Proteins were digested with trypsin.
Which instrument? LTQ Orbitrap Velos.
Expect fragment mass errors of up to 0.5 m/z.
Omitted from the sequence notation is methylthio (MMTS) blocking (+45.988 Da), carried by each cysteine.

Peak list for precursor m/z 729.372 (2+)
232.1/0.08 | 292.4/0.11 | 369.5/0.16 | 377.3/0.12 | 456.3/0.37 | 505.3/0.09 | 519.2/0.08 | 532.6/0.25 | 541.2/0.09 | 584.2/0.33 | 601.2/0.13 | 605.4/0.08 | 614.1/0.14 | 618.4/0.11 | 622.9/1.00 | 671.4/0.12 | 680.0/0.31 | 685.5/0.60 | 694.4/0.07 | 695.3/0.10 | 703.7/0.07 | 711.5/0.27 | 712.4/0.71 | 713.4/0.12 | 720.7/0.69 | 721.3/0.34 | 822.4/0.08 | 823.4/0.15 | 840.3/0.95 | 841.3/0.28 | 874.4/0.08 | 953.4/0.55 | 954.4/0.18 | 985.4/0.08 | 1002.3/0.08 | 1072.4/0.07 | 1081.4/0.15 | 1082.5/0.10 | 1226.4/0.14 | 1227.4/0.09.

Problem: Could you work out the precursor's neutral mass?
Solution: 1456.729 Da, the result of (m/z minus 1.00728) times 2.

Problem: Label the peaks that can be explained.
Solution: {"y2 +GR": 232.1, "y4 +SH": 456.3, "y5 +Q": 584.2, "y6 +Q": 712.4, "y7 +Q": 840.3, "y8 +I": 953.4, "y9 +Q": 1081.4, "y9++": 541.2, "y10++ +Y": 622.9, "y11++ +N": 680.0, "b3 +VNY": 377.3, "b4 +Q": 505.3, "b5 +I": 618.4, "b7 +QQ": 874.4, "b8 +Q": 1002.3, "b10 +SH": 1226.4, "y6-H2O": 694.4, "y6-NH3": 695.3, "y7-H2O": 822.4, "y7-NH3": 823.4, "b5-NH3": 601.2, "b8-NH3": 985.4, "b9-NH3": 1072.4, "precursor-H2O++": 720.7, "precursor-NH3++": 721.3, "y6 iso1": 713.4, "y7 iso1": 841.3, "y8 iso1": 954.4, "y9 iso1": 1082.5, "b10 iso1": 1227.4}

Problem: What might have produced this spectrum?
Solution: VNYQIQQQSHGR
Match confidence: strong, 90%